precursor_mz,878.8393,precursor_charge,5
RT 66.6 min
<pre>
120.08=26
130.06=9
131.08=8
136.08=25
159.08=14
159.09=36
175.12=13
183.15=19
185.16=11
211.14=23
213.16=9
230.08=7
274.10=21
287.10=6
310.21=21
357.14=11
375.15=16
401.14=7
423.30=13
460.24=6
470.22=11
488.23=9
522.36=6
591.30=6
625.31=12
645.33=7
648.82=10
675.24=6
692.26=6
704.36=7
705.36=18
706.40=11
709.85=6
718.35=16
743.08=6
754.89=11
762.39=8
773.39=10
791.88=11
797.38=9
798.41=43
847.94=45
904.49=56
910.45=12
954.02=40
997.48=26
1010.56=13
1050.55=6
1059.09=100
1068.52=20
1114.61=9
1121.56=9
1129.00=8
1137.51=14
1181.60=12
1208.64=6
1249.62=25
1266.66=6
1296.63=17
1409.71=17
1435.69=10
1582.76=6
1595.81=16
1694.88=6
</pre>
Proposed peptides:
* TGDTIATHPGVAQWFYNDGNQPLVIVSVLDLASHQNQLDR	confident, 99%
Elemental formula: C194H297N55O62
Calculated mass: 4389.1778 Da
Precursor error: -4.0 ppm
Explained intensity: 94%
Bond coverage: 26 of 39
Precursor neutral mass: 4389.160 Da
Order not fixed by the main ion series: T1-G2, A6-H8, P9-A12, Y16-D18, G19-Q21, N36-D39
Labelled peaks: y19(2+) (1059.09) | y16(2+) (904.49) | y15(2+) (847.94) | y14(2+) (798.41) | y17(2+) (954.02) | Imm-W (159.09) | y8 (997.48) | Imm-F (120.08) | b13 (1249.62) | Imm-Y (136.08) | int. PL (211.14) | int. PLV (310.21) | b3 (274.10) | y9 (1068.52) | int. PL-CO (183.15) | y12(2+) (705.36) | y11 (1296.63) | y12 (1409.71) | b4 (375.15) | y14 (1595.81) | b14(2+) (718.35) | b2 (159.08) | b21(2+) (1137.51) | y18(2+) (1010.56) | y1 (175.12) | int. PLVI (423.30) | y10 (1181.60) | b13(2+) (625.31) | y7 (910.45) | y13(2+) (754.89) | b5-H2O (470.22) | y19(3+) (706.40) | b4-H2O (357.14) | b15(2+) (791.88) | int. LV-CO (185.16) | y6 (773.39) | y11(2+) (648.82) | b14 (1435.69) | b12 (1121.56) | b5 (488.23) | int. LV (213.16) | y20-NH3(2+) (1114.61) | b8 (797.38) | b21-NH3(2+) (1129.00) | a2 (131.08) | int. ND (230.08) | int. NDGN (401.14) | y5 (645.33) | a5 (460.24) | y15 (1694.88) | int. NDG (287.10) | y10(2+) (591.30) | y22(2+) (1208.64) | int. PLVIV (522.36) | b15 (1582.76)

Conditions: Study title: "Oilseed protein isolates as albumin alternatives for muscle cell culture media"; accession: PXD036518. Conditions of this sample: organism: Brassica napus; material: rapeseed protein isolate; extract: alkaline extraction, acid precipitation, soluble at pH 7.2, ultrafiltration 3 kDa. Proteolysis: trypsin. Tandem mass spectra were obtained on Orbitrap Exploris 480 by means of HCD fragmentation.